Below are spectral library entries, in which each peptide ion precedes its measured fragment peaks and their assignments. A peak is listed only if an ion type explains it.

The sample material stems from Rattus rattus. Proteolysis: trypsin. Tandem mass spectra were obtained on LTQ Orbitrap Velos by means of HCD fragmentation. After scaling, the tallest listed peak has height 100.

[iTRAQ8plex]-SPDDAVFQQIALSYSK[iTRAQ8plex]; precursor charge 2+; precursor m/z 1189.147
101.071 7 imm Q
136.076 10 imm Y
305.209 13 tag ion
313.187 7 internal QIA
328.114 47 internal PDD
364.246 17 a1
392.241 100 b1
399.151 44 internal PDDA
404.193 20 internal FQQ
451.315 26 y1
498.219 17 internal PDDAV
538.347 23 y2
604.321 18 b3
701.337 11 b4-H2O
719.348 59 b4
788.444 12 y4
790.385 48 b5
861.461 7 a6
889.454 36 b6
1036.523 7 b7
Chance of being right: 99%

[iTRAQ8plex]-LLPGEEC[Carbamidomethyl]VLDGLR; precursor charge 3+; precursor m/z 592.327
102.055 7 imm E
127.087 4 internal PG-CO
133.043 11 imm C(cam)
155.082 16 internal PG
158.093 5 y1-NH3
175.119 23 y1
284.124 23 internal PGE
286.140 5 internal LDG
305.210 9 tag ion
316.114 3 internal GEE
345.225 63 y3
390.299 9 a1
413.167 13 internal PGEE
418.294 100 b1
460.252 18 y4
503.383 13 a2
531.378 89 b2
573.198 4 internal PGEEC[Carbamidomethyl]
573.336 37 y5
622.801 4 y11++
672.405 20 y6
685.453 6 b4
814.501 9 b5
832.435 19 y7
961.477 9 y8
1103.568 7 b7
1147.540 7 y10
1202.641 4 b8
Chance of being right: 99%